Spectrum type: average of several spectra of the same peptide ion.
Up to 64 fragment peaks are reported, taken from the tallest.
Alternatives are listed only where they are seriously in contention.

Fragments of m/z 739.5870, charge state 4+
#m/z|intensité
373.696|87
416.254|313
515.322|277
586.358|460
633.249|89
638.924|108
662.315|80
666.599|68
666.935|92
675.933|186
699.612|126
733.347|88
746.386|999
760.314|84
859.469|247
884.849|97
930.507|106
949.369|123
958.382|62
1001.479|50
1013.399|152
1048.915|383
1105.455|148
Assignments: 416.254 = y4; 515.322 = y5 +V; 586.358 = y6 +A; 746.386 = y7 +C[Carbamidomethyl]; 373.696 = y7^2+; 859.469 = y8 +I; 930.507 = y9 +A; 884.849 = b14^2+; 949.369 = b15^2+ +E; 633.249 = b15^3+; 1013.399 = b16^2+ +Q; 675.933 = b16^3+; 1048.915 = b17^2+ +A; 699.612 = b17^3+; 1105.455 = b18^2+ +I
Call: FDKWDGHC[Carbamidomethyl]QEHNVDEQAIC[Carbamidomethyl]AVGLAR
How sure: fairly high
Modifications: carbamidomethylation on C8 and carbamidomethylation on C19
Chemical formula: C125H187N39O41S2
Matched intensity: 86%
Backbone bonds with an ion: 8 of 24
Order taken from the database: F1-D14, G22-R25

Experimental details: Sample organism: Zea mays. The fragmentation method was CID.